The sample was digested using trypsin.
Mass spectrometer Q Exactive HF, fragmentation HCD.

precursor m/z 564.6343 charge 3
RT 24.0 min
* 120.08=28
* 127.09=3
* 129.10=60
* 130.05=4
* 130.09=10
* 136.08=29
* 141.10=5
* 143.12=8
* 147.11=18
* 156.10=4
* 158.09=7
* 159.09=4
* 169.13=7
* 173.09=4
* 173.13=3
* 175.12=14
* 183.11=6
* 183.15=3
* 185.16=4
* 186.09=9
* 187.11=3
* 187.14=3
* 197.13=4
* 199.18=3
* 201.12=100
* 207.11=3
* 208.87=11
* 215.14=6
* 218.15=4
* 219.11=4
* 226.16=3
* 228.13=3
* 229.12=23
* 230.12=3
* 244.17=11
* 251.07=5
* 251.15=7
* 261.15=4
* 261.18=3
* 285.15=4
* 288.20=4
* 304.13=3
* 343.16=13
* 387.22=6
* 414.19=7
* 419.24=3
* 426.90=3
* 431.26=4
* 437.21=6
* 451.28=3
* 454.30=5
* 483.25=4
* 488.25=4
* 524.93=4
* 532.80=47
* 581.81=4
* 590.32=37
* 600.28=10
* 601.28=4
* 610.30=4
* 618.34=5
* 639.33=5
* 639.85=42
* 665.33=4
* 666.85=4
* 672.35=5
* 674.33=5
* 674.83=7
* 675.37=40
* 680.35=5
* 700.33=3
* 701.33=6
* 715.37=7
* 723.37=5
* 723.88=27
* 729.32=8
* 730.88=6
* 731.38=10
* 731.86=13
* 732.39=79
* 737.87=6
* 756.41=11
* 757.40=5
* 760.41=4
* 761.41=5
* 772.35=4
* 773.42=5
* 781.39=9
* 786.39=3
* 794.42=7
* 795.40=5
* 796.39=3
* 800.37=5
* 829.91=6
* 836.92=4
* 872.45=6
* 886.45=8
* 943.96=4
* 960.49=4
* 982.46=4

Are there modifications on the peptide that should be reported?
No reportable modification.

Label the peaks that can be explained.
175.12,y1 +R
419.24,y3 +PF
387.22,y6 2+ +PTR
532.80,y8 2+ +YK
590.32,y9 2+ +D
639.85,y10 2+ +V
675.37,y11 2+ +A
732.39,y12 2+ +N
229.12,b2 +DI
343.16,b3 +N
414.19,b4 +A
158.09,y1-NH3
756.41,y6-NH3
581.81,y9-NH3 2+
666.85,y11-NH3 2+
723.88,y12-NH3 2+
201.12,a2
186.09,internal NA
226.16,internal KP
228.13,internal IN
285.15,internal NAV
120.08,immonium F
136.08,immonium Y

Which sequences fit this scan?
DINAVDYKPTRPFR
Probability: 0.99

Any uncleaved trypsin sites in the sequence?
Missed cleavages: none.

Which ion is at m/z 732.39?
m/z 732.39 represents y12 2+, namely the last 12 residues (NAVDYKPTRPFR), charge 2+.

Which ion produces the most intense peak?
m/z 201.12: a2, the first 2 residues (DI), charge 1+, minus CO.

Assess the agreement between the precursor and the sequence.
The theoretical value, m/z 564.6336, yields a relative error of +1.2 ppm.